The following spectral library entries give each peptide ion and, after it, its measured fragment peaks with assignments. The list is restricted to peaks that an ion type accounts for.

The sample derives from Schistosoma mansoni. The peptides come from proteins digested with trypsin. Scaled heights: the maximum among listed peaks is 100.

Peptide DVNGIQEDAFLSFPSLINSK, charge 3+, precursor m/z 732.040
167.080 (4.52)(PS-H2O internal) 172.071 (2.55)(NG internal)
185.092 (5.08)(PS internal) 187.108 (23.61)(a2)
215.103 (7.32)(b2) 234.145 (6.06)(y2)
258.109 (4.59)(QE internal) 280.166 (10.09)(PSL-H2O internal)
298.176 (13.61)(PSL internal) 330.180 (5.57)(y3-H2O)
331.161 (3.90)(y3-NH3) 348.188 (23.32)(y3)
373.135 (5.09)(QED internal) 386.168 (9.64)(b4)
411.260 (2.91)(PSLI internal) 444.173 (2.96)(QEDA internal)
461.271 (16.71)(y4) 471.257 (4.81)(a5)
499.252 (3.40)(b5) 574.356 (6.05)(y5)
661.389 (19.38)(y6) 741.422 (2.80)(y7-NH3)
758.441 (100.00)(y7) 905.508 (14.72)(y8)
925.390 (2.90)(b9-NH3) 942.417 (13.28)(b9)
992.543 (33.76)(y9) 1105.625 (8.37)(y10)
Assignment confidence: 0.99

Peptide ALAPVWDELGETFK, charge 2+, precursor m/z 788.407
120.081 (4.51)(F immonium) 129.102 (8.31)(y1-H2O)
130.086 (3.67)(y1-NH3) 141.102 (4.43)(AP-CO internal)
147.113 (7.33)(y1) 157.134 (29.54)(a2)
159.092 (9.50)(W immonium) 169.097 (8.76)(AP internal)
169.134 (41.24)(PV-CO internal) 185.128 (42.33)(b2)
197.128 (19.84)(PV internal) 256.165 (5.35)(b3)
268.166 (3.96)(APV internal) 294.181 (3.47)(y2)
302.114 (2.02)(WD internal) 383.209 (3.55)(PVW internal)
395.229 (7.84)(y3) 431.157 (2.28)(WDE internal)
498.235 (5.77)(PVWD internal) 581.293 (17.29)(y5)
627.275 (4.83)(PVWDE internal) 694.377 (16.80)(y6)
740.360 (4.11)(PVWDEL internal) 805.411 (4.56)(y7-H2O)
823.420 (20.36)(y7) 938.447 (34.50)(y8)
1106.510 (4.95)(y9-H2O) 1124.526 (100.00)(y9)
1223.597 (25.90)(y10) 1320.645 (38.77)(y11)
1391.674 (3.96)(y12)
Assignment confidence: 0.99

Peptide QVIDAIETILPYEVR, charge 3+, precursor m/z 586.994
136.076 (52.05)(Y immonium) 158.092 (8.45)(y1-NH3)
175.119 (34.18)(y1) 187.143 (12.10)(TI-CO internal)
197.128 (19.95)(TI-H2O internal) 200.140 (8.96)(a2)
201.123 (20.97)(ID-CO internal) 215.139 (11.29)(TI internal)
228.134 (10.03)(b2) 229.118 (10.02)(ID internal)
274.187 (19.36)(y2) 300.155 (10.99)(IDA internal)
332.176 (8.72)(y5(2+)) 390.165 (10.09)(PYE internal)
439.219 (7.42)(b4-NH3) 509.271 (8.36)(b5-H2O)
527.283 (11.47)(b5) 566.292 (13.61)(y4)
663.348 (100.00)(y5) 776.427 (25.76)(y6)
Assignment confidence: 0.99

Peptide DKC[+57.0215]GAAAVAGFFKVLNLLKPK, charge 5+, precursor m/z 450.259
171.113 (38.67)(AV internal) 218.059 (5.89)(C[+57.0215]G internal)
226.154 (28.17)(y2-H2O) 228.134 (12.72)(LN internal)
242.151 (6.21)(AAV internal) 242.186 (6.16)(LK internal)
244.165 (100.00)(y2) 276.134 (17.26)(AGF internal)
276.171 (21.67)(FK internal) 289.097 (26.83)(C[+57.0215]GA internal)
327.203 (6.74)(VLN internal) 341.218 (22.11)(LNL internal)
372.261 (22.38)(y3) 423.202 (5.83)(AGFF internal)
461.182 (18.19)(b4) 485.344 (23.55)(y4)
532.218 (26.34)(b5) 598.429 (10.71)(y5)
603.255 (30.35)(b6) 674.289 (12.85)(b7)
712.472 (11.23)(y6) 825.553 (35.89)(y7)
924.626 (49.10)(y8) 1052.716 (12.11)(y9)
Assignment confidence: 0.99